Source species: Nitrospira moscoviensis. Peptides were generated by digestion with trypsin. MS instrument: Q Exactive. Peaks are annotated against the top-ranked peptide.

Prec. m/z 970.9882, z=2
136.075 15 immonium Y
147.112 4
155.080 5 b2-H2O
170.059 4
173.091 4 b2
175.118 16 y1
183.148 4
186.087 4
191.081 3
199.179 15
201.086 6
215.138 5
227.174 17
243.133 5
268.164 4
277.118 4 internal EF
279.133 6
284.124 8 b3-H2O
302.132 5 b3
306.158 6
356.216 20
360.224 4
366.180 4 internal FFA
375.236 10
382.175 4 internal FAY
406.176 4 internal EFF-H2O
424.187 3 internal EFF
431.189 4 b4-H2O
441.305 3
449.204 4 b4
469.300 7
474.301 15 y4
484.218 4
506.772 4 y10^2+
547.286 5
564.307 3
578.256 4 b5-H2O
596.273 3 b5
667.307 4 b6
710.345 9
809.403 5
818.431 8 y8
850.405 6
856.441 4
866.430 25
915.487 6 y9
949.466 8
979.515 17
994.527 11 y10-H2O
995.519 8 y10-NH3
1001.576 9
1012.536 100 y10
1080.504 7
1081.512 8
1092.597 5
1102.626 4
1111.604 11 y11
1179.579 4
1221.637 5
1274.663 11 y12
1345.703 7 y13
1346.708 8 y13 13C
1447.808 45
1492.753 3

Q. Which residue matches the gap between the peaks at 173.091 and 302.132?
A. The residue matching the gap of 129.041 is glutamate (E), residue mass 129.043.

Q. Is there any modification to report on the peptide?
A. No modification to report.

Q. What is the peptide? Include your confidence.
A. ATEFFAYVPPGTADSVLR (99%)
Probably co-isolated: LIQHGDADVMVAGGAEAAVTPLGVAGFAAAK [z=3] - y1 147.112, b2 227.174, y4 360.224, y6 564.307, b8 850.405, b9 949.466, y11 1001.576, b10 1080.504, y12 1102.626, b11 1179.579